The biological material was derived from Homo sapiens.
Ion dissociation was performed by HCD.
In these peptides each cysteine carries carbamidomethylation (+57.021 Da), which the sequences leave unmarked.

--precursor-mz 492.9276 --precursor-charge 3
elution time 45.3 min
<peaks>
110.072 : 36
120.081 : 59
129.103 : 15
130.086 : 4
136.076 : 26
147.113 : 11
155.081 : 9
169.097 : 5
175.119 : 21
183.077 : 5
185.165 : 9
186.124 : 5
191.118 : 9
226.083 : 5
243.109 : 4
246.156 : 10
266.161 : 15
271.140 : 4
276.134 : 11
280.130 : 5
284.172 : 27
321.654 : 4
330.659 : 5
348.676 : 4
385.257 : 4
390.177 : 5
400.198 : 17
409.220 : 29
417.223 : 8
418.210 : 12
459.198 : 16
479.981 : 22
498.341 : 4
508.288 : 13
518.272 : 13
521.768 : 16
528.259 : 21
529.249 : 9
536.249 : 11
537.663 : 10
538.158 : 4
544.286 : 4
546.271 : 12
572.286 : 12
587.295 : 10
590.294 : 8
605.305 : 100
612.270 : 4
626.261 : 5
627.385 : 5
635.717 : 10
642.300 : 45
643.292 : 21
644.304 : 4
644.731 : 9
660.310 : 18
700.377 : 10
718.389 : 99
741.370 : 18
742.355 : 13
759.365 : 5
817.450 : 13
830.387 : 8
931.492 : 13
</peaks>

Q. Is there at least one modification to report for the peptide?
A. No, nothing to report.

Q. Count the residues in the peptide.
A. A total of 13 residues.

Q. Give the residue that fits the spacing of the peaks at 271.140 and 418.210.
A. With a residue mass of 147.068, phenylalanine (F) matches the gap of 147.070.

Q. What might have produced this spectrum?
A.
* QAAFQNVISSFHK: 0.99

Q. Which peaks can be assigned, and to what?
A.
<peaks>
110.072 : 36 [imm H]
120.081 : 59 [imm F]
129.103 : 15 [y1-H2O]
130.086 : 4 [y1-NH3]
136.076 : 26 [unknown]
147.113 : 11 [y1]
155.081 : 9 [unknown]
169.097 : 5 [unknown]
175.119 : 21 [unknown]
183.077 : 5 [b2-NH3]
185.165 : 9 [unknown]
186.124 : 5 [unknown]
191.118 : 9 [unknown]
226.083 : 5 [unknown]
243.109 : 4 [QN internal]
246.156 : 10 [unknown]
266.161 : 15 [y2-H2O]
271.140 : 4 [b3]
276.134 : 11 [FQ internal]
280.130 : 5 [unknown]
284.172 : 27 [y2]
321.654 : 4 [unknown]
330.659 : 5 [unknown]
348.676 : 4 [unknown]
385.257 : 4 [unknown]
390.177 : 5 [FQN internal]
400.198 : 17 [b4-H2O]
409.220 : 29 [unknown]
417.223 : 8 [unknown]
418.210 : 12 [b4]
459.198 : 16 [SSFH internal]
479.981 : 22 [unknown]
498.341 : 4 [unknown]
508.288 : 13 [unknown]
518.272 : 13 [y4]
521.768 : 16 [y9-NH3²⁺]
528.259 : 21 [b5-H2O]
529.249 : 9 [unknown]
536.249 : 11 [unknown]
537.663 : 10 [unknown]
538.158 : 4 [unknown]
544.286 : 4 [unknown]
546.271 : 12 [b5]
572.286 : 12 [unknown]
587.295 : 10 [y5-H2O]
590.294 : 8 [unknown]
605.305 : 100 [y5]
612.270 : 4 [unknown]
626.261 : 5 [unknown]
627.385 : 5 [unknown]
635.717 : 10 [unknown]
642.300 : 45 [b6-H2O]
643.292 : 21 [unknown]
644.304 : 4 [unknown]
644.731 : 9 [unknown]
660.310 : 18 [b6]
700.377 : 10 [y6-H2O]
718.389 : 99 [y6]
741.370 : 18 [b7-H2O]
742.355 : 13 [b7-NH3]
759.365 : 5 [unknown]
817.450 : 13 [y7]
830.387 : 8 [unknown]
931.492 : 13 [y8]
</peaks>

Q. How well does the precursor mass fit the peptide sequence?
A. With a calculated m/z of 492.9246, the error comes to +6.0 ppm.

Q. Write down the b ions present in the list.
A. b3, b4, b5 and b6.